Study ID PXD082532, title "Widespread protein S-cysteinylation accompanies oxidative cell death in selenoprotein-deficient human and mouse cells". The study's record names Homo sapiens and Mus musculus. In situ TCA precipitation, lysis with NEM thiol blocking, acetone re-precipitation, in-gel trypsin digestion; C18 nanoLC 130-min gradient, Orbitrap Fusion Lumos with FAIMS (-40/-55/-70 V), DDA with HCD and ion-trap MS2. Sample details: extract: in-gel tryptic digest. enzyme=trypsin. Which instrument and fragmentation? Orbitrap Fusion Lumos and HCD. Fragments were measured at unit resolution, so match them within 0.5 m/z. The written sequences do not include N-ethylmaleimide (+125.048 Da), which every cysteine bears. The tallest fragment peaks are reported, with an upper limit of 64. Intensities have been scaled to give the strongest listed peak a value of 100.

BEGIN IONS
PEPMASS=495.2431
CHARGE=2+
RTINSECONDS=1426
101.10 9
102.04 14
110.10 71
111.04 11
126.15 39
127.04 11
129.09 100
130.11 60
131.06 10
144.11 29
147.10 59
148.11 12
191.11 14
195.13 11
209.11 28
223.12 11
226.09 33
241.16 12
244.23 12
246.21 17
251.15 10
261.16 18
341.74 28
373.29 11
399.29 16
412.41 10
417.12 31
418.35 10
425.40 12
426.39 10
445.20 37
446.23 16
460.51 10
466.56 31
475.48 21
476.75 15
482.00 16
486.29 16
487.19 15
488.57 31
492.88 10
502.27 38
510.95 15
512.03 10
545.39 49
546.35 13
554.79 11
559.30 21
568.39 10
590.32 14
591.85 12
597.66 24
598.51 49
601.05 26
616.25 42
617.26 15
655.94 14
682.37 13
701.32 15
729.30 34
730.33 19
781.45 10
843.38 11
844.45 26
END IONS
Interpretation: EGVHGGGLNK with a sodium ion in place of a proton (+21.982 Da) (unlocalised) (good, 90%)
Labelled peaks:
y1	147.10
y2	261.16
y6	545.39
y7	682.37
y7^2	341.74
y8	781.45
b2	209.11
b4	445.20
b5	502.27
b6	559.30
b7	616.25
b8	729.30
b9	843.38
y1-H2O	129.09
b2-H2O	191.11
p-H2O^2	486.29
imm(H)	110.10
y6 M+1	546.35
b7 M+1	617.26
b8 M+1	730.33